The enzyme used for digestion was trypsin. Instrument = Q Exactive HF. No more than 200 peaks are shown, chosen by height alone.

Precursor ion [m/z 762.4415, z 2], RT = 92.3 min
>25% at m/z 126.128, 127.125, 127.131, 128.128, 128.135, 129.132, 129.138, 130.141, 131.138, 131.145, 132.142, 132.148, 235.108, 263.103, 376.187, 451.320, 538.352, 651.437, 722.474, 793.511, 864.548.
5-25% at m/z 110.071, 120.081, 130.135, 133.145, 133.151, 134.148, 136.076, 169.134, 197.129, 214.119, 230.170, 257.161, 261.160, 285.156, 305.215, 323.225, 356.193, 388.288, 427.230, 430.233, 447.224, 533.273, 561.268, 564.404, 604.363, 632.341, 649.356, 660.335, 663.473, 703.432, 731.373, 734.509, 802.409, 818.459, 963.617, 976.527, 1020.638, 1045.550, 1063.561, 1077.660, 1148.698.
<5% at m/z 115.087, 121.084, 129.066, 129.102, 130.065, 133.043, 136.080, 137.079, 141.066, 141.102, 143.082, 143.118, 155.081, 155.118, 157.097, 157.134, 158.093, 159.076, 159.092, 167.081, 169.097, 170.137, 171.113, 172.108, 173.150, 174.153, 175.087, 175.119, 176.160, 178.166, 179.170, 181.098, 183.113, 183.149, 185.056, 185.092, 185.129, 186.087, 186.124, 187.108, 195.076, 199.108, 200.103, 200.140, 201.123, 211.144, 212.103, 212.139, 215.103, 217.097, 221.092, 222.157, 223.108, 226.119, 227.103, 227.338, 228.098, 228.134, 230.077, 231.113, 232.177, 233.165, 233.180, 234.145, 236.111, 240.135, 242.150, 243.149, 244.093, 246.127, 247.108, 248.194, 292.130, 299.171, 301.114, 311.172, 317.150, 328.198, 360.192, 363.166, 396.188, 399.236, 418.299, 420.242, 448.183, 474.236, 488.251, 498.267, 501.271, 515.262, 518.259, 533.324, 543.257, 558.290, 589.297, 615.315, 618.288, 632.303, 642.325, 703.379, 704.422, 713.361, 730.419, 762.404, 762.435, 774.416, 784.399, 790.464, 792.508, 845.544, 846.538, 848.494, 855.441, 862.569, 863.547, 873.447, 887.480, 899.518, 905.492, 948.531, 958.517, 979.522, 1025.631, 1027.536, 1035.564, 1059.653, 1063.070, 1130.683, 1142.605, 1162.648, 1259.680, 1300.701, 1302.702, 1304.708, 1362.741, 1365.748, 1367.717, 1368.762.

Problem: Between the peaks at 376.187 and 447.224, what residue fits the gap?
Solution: They sit 71.037 apart, and that matches alanine (A) (residue mass 71.037).

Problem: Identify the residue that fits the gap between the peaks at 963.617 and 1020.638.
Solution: A difference of 57.021 is observed; it matches glycine (G), residue mass 57.021.

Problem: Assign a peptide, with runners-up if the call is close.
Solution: DFLAGGVAAAISK(+304.21)
Probability correct: 99%

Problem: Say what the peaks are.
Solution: y2 = 538.35, y6 = 864.55, y4 = 722.47, y3 = 651.44, y5 = 793.51, y1 = 451.32, b2 = 263.10, reporter ion = 132.15, reporter ion = 128.14, reporter ion = 127.13, reporter ion = 129.13, reporter ion = 131.14, reporter ion = 126.13, reporter ion = 129.14, reporter ion = 128.13, reporter ion = 127.13, reporter ion = 130.14, reporter ion = 131.15, a2 = 235.11, reporter ion = 132.14, b3 = 376.19, reporter ion = 130.14, reporter ion = 134.15, y9 = 1077.66, reporter ion = 133.15, reporter ion = 133.15, b6 = 561.27, b7 = 660.34, imm. F = 120.08, y8 = 1020.64, intact tag = 305.22, y10 = 1148.70, y7 = 963.62, b4 = 447.22, internal-AGGV = 285.16, a6 = 533.27, b8 = 731.37, b9 = 802.41, a7 = 632.34, internal-FL = 261.16, internal-GGV = 214.12, internal-LAGG = 299.17, b6-H2O = 543.26, internal-FL-CO = 233.17, b7-H2O = 642.33, b8-H2O = 713.36, b9-H2O = 784.40, b10 = 873.45, internal-LA = 185.13, internal-LAG = 242.15, internal-GV-CO = 129.10, internal-AGG = 186.09, a8 = 703.38, internal-LA-CO = 157.13, internal-GVA = 228.13, internal-IS-H2O = 183.11, y6-H2O = 846.54, b10-H2O = 855.44, a9 = 774.42, internal-AA = 143.08, internal-GV = 157.10, internal-AA-CO = 115.09, internal-VA = 171.11, internal-AG = 129.07, a2 13C = 236.11, internal-VA-CO = 143.12, internal-IS = 201.12, imm. F 13C = 121.08, y9-H2O = 1059.65, y10-H2O = 1130.68

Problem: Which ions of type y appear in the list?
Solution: y1, y2, y3, y4, y5, y6, y7, y8, y9 and y10.

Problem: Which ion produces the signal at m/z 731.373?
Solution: The identity of the m/z 731.373 peak is b8: the first 8 residues (DFLAGGVA), charge 1+.

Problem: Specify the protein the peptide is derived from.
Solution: ADP/ATP translocase 2 (Slc25a5, Q09073), residues 11 to 23 (shared; other genes: 1).